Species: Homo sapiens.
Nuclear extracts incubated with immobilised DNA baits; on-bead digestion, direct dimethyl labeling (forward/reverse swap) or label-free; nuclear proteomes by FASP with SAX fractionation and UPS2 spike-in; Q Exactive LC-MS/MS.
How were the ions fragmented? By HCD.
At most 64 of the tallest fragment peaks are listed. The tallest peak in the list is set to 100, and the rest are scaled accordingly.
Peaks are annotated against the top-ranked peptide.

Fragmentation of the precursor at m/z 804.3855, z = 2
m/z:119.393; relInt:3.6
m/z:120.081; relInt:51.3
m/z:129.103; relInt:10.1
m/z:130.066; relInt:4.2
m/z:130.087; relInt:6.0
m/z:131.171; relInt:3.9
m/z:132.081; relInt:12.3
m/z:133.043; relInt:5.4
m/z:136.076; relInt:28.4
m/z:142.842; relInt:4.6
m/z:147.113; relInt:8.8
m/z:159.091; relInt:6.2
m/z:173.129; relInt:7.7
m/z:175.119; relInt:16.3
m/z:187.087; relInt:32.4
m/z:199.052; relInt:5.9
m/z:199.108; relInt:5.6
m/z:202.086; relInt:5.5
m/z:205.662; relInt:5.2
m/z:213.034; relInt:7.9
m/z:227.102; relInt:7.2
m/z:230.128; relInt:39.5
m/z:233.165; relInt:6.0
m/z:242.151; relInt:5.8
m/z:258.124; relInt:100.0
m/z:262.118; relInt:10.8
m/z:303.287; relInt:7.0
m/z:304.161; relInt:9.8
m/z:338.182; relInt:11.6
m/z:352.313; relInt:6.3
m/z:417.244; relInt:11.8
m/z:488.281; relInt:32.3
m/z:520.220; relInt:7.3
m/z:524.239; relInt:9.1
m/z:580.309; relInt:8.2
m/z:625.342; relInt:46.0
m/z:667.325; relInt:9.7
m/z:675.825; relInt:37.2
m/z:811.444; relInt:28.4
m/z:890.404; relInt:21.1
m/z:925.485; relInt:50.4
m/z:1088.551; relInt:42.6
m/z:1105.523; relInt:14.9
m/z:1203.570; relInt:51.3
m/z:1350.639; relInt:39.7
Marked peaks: 175.119 y1, 304.161 y2, 417.244 y3, 488.281 y4, 625.342 y5, 811.444 y7, 925.485 y8, 1088.551 y9, 1203.570 y10, 1350.639 y11, 675.825 y11++, 258.124 b2, 520.220 b4, 230.128 a2, 120.081 immonium F, 136.076 immonium Y, 159.091 immonium W
Possible identities: {"AWFDYNSVHAIER": "almost certain, 99%"}
Molecular formula: C74H102N20O21 | Theoretical neutral mass: 1606.7528 Da | Precursor mass error: +2.2 ppm | Intensity explained: 71% | Cleavages seen: 10 of 12 | Precursor neutral mass: 1606.756 Da